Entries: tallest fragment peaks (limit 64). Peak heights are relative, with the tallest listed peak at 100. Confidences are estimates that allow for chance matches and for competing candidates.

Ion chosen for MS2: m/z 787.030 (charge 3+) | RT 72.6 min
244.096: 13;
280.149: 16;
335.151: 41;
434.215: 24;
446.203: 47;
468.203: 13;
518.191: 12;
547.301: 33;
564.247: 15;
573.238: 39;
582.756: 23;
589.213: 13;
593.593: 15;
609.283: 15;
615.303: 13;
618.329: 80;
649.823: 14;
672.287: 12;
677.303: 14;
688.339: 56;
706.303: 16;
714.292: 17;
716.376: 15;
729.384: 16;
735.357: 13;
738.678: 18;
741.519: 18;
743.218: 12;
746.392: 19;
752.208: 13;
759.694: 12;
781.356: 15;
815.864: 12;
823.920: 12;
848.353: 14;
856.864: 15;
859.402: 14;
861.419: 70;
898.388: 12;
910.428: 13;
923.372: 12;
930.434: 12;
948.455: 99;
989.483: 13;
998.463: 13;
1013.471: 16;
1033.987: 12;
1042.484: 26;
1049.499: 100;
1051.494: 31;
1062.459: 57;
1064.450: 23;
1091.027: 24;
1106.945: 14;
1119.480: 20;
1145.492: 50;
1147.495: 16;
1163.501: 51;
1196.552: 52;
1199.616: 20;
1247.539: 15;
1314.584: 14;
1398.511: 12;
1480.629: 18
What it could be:
#1 M[+15.9949]GAGIIEC[+57.0215]DVTFTSDQALVC[+57.0215]R, 0.99
Modified residues: oxidation on M1, carbamidomethylation on C8 and carbamidomethylation on C20 | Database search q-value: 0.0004 | Measured neutral mass: 2358.068 Da | Order taken from the database: M1-A3, G4-I5, I6-E7, D9-V10, C20-R21
Annotation: y2 (335.151); y3 (434.215); y4 (547.301); y5 (618.329); y6 (746.392); y7 (861.419); y8 (948.455); y9 (1049.499); y10 (1196.552); y18 2+ (1042.484); b5 (446.203); b7 (688.339); b8 (848.353); b10 (1062.459); b11 (1163.501); y6-NH3 (729.384); y8-H2O (930.434); y18-NH3 2+ (1033.987); b11-H2O (1145.492); b14-H2O (1480.629); precursor-NH3 3+ (781.356); internal IEC[+57.0215]D (518.191)

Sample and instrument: The protease here was trypsin. Instrument = timsTOF Pro.